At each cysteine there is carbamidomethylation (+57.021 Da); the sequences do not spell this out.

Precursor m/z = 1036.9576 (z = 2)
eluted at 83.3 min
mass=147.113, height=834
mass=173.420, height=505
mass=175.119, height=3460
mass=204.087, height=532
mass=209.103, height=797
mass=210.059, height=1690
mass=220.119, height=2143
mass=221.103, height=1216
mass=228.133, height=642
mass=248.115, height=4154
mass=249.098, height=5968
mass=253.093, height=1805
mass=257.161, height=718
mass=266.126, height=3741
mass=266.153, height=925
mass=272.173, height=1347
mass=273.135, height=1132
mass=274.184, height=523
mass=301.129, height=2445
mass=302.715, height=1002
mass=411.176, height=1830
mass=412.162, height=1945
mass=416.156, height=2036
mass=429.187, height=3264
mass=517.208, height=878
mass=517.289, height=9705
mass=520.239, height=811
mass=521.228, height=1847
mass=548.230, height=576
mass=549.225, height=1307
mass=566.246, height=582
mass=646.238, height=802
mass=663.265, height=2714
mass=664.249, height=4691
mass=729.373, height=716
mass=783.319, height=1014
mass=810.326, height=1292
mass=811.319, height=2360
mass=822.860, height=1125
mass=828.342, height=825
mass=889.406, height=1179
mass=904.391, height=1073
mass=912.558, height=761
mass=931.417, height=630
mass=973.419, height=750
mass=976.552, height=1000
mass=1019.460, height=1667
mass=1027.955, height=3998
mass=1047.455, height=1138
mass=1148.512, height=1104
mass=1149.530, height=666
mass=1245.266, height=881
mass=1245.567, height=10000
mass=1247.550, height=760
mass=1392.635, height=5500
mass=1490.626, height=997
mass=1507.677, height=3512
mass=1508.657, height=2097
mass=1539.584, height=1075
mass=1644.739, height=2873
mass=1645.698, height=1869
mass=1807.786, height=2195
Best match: QHYHDFPTGTCPDGWVR 99%
Modified residues: only the fixed ones
Formula: C92H125N27O27S
Calculated monoisotopic mass: 2071.8959 Da
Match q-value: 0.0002
Source protein: C-type lectin domain-containing protein (clec-266, H2KZ07)
Position in protein: 84-100
Species: Caenorhabditis elegans
Residues the ladder does not order: Q1-H2, G9-T10, P12-D13, G14-W15
Labelled peaks:
y1	175.119
b2-H2O	248.115
b2-NH3	249.098
HD internal	253.093
y2-NH3	257.161
b2	266.126
HY-CO internal	273.135
y2	274.184
HY internal	301.129
b3-H2O	411.176
b3-NH3	412.162
YHD internal	416.156
b3	429.187
PTGTC internal	517.208
y4	517.289
b4-H2O	548.230
b4-NH3	549.225
b4	566.246
b5-H2O	663.265
b5-NH3	664.249
y6	729.373
b6-H2O	810.326
b6-NH3	811.319
y14 2+	822.860
b6	828.342
y7	889.406
y15 2+	904.391
y8-NH3	973.419
precursor-H2O 2+	1027.955
y9	1047.455
y10	1148.512
y11	1245.567
y12	1392.635
y13-NH3	1490.626
y13	1507.677
b13-NH3	1539.584
y14	1644.739
y15	1807.786

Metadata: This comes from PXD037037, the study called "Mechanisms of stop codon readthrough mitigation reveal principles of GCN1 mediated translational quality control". Species in the dataset: Caenorhabditis elegans and Homo sapiens. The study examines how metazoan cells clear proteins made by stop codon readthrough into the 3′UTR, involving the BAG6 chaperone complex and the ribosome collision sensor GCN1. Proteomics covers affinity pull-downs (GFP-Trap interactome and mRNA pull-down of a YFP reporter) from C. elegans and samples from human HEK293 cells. The protease here was trypsin. The mass spectrometer used was Q Exactive HF, with HCD as the fragmentation method.